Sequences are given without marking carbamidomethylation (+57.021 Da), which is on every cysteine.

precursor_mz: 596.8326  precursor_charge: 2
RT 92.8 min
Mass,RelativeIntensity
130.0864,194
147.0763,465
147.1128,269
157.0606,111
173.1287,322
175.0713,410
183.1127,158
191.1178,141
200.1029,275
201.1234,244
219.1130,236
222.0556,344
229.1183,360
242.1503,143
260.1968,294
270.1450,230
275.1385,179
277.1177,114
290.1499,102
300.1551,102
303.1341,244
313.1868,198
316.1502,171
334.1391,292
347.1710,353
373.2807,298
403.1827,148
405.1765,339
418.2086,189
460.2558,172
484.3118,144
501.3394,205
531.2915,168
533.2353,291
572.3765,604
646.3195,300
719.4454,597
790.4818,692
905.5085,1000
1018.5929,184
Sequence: SSLDAFAQILK 99%
Mods: none
Elemental formula: C54H89N13O17
Bonds covered: 9 of 10
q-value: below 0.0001
Protein: ADP/ATP translocase (KK1_029474, A0A151S1Z6)
Species: Cajanus cajan
Fragment ions:
147.1128 y1 +K
260.1968 y2 +L
373.2807 y3 +I
501.3394 y4 +Q
572.3765 y5 +A
719.4454 y6 +F
790.4818 y7 +A
905.5085 y8 +D
1018.5929 y9 +L
175.0713 b2 +SS
403.1827 b4 +LD
130.0864 y1-NH3
484.3118 y4-NH3
157.0606 b2-H2O
270.1450 b3-H2O
147.0763 a2
173.1287 int(SL-CO)
183.1127 int(SL-H2O)
191.1178 int(AF-CO)
200.1029 int(AQ)
201.1234 int(SL)
219.1130 int(AF)
229.1183 int(LD)
242.1503 int(QI)
290.1499 int(AFA)
300.1551 int(LDA)
313.1868 int(AQI)
316.1502 int(SLD)
334.1391 int(DAF)
347.1710 int(FAQ)
405.1765 int(DAFA)
418.2086 int(AFAQ)
460.2558 int(FAQI)

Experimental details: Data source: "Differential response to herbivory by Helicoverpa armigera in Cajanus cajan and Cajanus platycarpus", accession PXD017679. The sample comes from Cajanus cajan. Experimental condition: material: leaf. The enzyme used for digestion was trypsin. Acquisition was done on Q Exactive HF.